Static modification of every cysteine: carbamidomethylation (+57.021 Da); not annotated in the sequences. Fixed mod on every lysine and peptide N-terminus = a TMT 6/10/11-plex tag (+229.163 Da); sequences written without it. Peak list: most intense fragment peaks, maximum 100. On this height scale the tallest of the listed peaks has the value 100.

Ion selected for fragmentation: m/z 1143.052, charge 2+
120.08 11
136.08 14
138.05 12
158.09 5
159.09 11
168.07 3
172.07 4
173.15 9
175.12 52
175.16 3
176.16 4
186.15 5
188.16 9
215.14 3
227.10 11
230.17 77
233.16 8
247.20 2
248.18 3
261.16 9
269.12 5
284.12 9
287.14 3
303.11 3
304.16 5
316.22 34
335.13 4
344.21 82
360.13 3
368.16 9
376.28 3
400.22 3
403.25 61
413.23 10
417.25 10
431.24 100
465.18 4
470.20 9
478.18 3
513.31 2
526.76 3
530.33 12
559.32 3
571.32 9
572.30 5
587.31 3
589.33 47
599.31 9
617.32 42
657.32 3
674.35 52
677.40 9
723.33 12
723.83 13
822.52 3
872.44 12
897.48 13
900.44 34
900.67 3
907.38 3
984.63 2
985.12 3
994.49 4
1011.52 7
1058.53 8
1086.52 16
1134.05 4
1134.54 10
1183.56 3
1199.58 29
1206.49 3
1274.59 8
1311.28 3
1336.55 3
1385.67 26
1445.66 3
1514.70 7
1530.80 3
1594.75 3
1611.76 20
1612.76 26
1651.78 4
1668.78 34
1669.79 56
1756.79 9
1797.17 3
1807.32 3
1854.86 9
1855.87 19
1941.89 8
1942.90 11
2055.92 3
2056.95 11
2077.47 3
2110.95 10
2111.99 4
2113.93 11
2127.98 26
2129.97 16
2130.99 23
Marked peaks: 120.08 immonium F; 136.08 immonium Y; 158.09 y1-NH3; 159.09 immonium W; 172.07 internal NG; 175.12 y1; 227.10 internal PQ[+0.9840]; 230.17 intact tag; 233.16 internal FL-CO; 261.16 internal FL; 284.12 internal GPQ[+0.9840]; 287.14 y2-NH3; 303.11 internal GMN; 304.16 y2; 316.22 a1; 335.13 internal NGY; 344.21 b1; 360.13 internal GMNG; 368.16 internal GYF; 400.22 y3-NH3; 403.25 a2; 413.23 b2-H2O; 417.25 y3; 431.24 b2; 470.20 internal WGPQ[+0.9840]; 513.31 y4-NH3; 530.33 y4; 589.33 a3; 599.31 b3-H2O; 617.32 b3; 657.32 b4-NH3; 674.35 b4; 677.40 y5; 872.44 a6; 897.48 y7; 900.44 b6; 994.49 y8-NH3; 1011.52 y8; 1058.53 a7; 1086.52 b7; 1134.05 parent-H2O^2; 1134.54 parent-NH3^2; 1199.58 y10; 1274.59 b9; 1385.67 y11; 1445.66 b11; 1514.70 y12; 1611.76 y13; 1612.76 y13+i; 1668.78 y14; 1669.79 y14+i; 1854.86 y15; 1941.89 y16; 1942.90 y16+i
Interpretation: NSWGPQ[+0.9840]WGMNGYFLIER
Reliability: 0.99
Runners-up: none
Formula: C103[13C]4H150N25[15N]O28S; Calculated mass: 2284.0938 Da; Bond coverage: 15 of 16; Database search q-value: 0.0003; Protein's organism: Homo sapiens; Residues whose order the peaks leave open: G8-M9

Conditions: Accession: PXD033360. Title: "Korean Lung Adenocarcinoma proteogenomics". Species: Homo sapiens. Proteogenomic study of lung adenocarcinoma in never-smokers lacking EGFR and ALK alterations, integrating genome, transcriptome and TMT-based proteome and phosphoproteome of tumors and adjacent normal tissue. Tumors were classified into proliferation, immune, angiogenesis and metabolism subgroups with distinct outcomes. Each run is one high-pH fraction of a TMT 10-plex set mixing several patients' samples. Recorded for this sample: material: lung tissue; clinical group: never-smoker lung adenocarcinoma without EGFR or ALK alteration; extract: tryptic peptides, high-pH reversed-phase fraction, global proteome; fraction: 4. The protease here was trypsin. Mass spectrometer: Q Exactive. Fragmentation method: HCD.